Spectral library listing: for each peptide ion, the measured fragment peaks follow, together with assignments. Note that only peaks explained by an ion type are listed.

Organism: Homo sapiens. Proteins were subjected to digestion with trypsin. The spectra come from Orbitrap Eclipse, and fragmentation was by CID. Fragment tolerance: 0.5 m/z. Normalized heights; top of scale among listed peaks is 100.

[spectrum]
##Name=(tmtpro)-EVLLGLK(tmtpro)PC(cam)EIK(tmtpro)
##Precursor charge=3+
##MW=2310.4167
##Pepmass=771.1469
m/e | relative abundance % | Ion
451.3 | 16 | y1
533.3 | 9 | b2
564.5 | 6 | y2
646.5 | 11 | b3
681.6 | 100 | b7^2
691.9 | 16 | y6^2
759.6 | 10 | b4
816.6 | 6 | b5
833.7 | 14 | y9^2
874.4 | 8 | b10^2
929.7 | 9 | b6
939.7 | 14 | y11^2
950.6 | 53 | y5
951.6 | 16 | y5 isotope
1382.9 | 4 | y6
Reliability: 0.99

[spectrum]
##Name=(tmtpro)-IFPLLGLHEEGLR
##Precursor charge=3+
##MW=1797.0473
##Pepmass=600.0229
m/e | relative abundance % | Ion
345.2 | 18 | y3
370.8 | 63 | y6^2
418.3 | 24 | b1
427.4 | 17 | y7^2
455.9 | 49 | y8^2
473.4 | 27 | b6^2
474.2 | 34 | y4
475.3 | 6 | y4 isotope
512.4 | 44 | y9^2
565.4 | 87 | b2
566.3 | 15 | b2 isotope
585.4 | 18 | y5-H2O
589.4 | 10 | b8-H2O^2
603.3 | 4 | y5
663.0 | 45 | b9^2
691.1 | 19 | y12^2
727.5 | 33 | b10^2
740.3 | 92 | y6
741.4 | 32 | y6 isotope
756.1 | 16 | b11^2
775.5 | 100 | b4
776.5 | 22 | b4 isotope
812.4 | 19 | b12^2
853.4 | 17 | y7
888.6 | 21 | b5
889.6 | 5 | b5 isotope
910.5 | 79 | y8
911.5 | 27 | y8 isotope
945.6 | 42 | b6
946.6 | 14 | b6 isotope
1023.6 | 23 | y9
1024.5 | 10 | y9 isotope
1058.7 | 35 | b7
1059.7 | 16 | b7 isotope
1233.7 | 8 | y11
1380.8 | 4 | y12
Reliability: 0.99

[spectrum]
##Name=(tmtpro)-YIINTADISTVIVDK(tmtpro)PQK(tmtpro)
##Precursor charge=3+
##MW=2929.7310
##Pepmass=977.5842
m/e | relative abundance % | Ion
451.3 | 9 | y1
468.3 | 8 | b1
554.9 | 53 | y4^2
581.4 | 12 | b2
582.4 | 4 | b2 isotope
605.0 | 13 | b8^2
648.4 | 6 | b9^2
662.0 | 10 | y6^2
676.5 | 68 | y3
677.4 | 19 | y3 isotope
694.4 | 16 | b3
695.4 | 3 | b3 isotope
718.5 | 11 | y7^2
739.6 | 19 | b11-H2O^2
768.1 | 4 | y8^2
808.6 | 10 | b4
818.7 | 4 | y9^2
861.9 | 9 | y10^2
918.7 | 13 | y11^2
1011.9 | 3 | y13^2
1062.2 | 5 | y14^2
1095.5 | 24 | b7
1096.6 | 8 | b7 isotope
1108.8 | 15 | y4
1109.9 | 6 | y4 isotope
1119.4 | 10 | y15^2 or b15-H2O^2
1128.4 | 100 | b15^2
1175.9 | 10 | y16^2
1208.7 | 11 | b8
1209.7 | 6 | b8 isotope
1223.8 | 23 | y5
1224.8 | 9 | y5 isotope
1232.4 | 10 | y17^2
1240.9 | 14 | b17^2
1295.8 | 5 | b9
1322.9 | 16 | y6
1323.9 | 8 | y6 isotope
1435.9 | 12 | y7
1437.0 | 6 | y7 isotope
1477.8 | 5 | b11-H2O
1495.9 | 4 | b11
1608.9 | 5 | b12
1609.9 | 4 | b12 isotope
1708.0 | 3 | b13
1823.0 | 15 | b14
1824.1 | 14 | b14 isotope
Reliability: 0.99